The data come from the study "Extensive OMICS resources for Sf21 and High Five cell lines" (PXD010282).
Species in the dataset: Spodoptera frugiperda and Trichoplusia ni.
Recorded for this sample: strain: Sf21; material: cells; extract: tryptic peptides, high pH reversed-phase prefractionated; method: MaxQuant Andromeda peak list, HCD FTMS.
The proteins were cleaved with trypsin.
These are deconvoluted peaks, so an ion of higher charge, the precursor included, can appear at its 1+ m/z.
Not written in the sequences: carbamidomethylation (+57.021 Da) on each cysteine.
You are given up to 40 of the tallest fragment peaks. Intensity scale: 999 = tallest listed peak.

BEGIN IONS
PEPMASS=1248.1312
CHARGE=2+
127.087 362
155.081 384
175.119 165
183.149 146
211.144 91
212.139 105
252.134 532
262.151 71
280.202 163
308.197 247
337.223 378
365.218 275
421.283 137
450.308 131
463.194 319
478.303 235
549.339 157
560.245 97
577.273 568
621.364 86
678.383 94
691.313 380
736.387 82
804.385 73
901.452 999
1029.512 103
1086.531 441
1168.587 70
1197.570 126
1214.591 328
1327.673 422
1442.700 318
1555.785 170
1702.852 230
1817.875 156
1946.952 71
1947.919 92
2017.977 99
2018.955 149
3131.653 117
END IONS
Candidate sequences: {"GPPILAEDFLDIQGQPINPW[+31.9898]SR": 0.90}
Modifications: dioxidation on W20
Cleavages seen: 18 of 21
Annotation:
127.087,a(2)
155.081,b(2)
175.119,y(1)
183.149,internal-PI-CO
211.144,internal-PI
252.134,b(3)
262.151,y(2)
308.197,internal-PPI
337.223,a(4)
365.218,b(4)
421.283,internal-PPIL
450.308,a(5)
463.194,y(3)-NH3
478.303,b(5)
549.339,b(6)
560.245,y(4)-NH3
577.273,y(4)
621.364,internal-PPILAE
678.383,b(7)
691.313,y(5)
901.452,y(7)
1029.512,y(8)
1086.531,y(9)
1168.587,b(11)
1197.570,y(10)-NH3
1214.591,y(10)
1327.673,y(11)
1442.700,y(12)
1555.785,y(13)
1702.852,y(14)
1817.875,y(15)
2017.977,y(17)